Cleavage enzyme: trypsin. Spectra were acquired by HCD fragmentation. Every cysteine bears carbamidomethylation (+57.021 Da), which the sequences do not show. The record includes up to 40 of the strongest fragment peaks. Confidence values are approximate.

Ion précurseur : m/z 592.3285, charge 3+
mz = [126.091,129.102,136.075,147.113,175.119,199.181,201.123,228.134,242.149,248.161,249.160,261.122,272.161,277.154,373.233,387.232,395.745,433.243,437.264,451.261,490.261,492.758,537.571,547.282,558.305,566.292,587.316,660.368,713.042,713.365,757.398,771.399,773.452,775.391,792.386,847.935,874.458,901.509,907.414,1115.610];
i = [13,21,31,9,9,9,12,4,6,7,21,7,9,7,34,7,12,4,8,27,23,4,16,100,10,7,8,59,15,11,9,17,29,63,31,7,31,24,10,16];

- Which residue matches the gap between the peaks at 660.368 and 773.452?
  With a residue mass of 113.084, leucine or isoleucine (L/I) matches the gap of 113.084.

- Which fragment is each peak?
  129.10 → y1-H2O
136.08 → imm. Y
147.11 → y1
228.13 → internal-QV
242.15 → internal-IQ
248.16 → y2
249.16 → b4++
261.12 → internal-PY
272.16 → b2
277.15 → internal-YI
387.23 → b6++
433.24 → y4
451.26 → b7++
490.26 → y5
492.76 → y10-H2O++
547.28 → y6
558.31 → b9++
660.37 → b5
773.45 → b6
775.39 → y8
874.46 → y9
901.51 → b7
1115.61 → b9

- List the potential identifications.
  (ac)-KTKPYIQVDIGGGQTK
Confidence in the match: 0.99

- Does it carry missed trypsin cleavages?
  missed=1; after K1.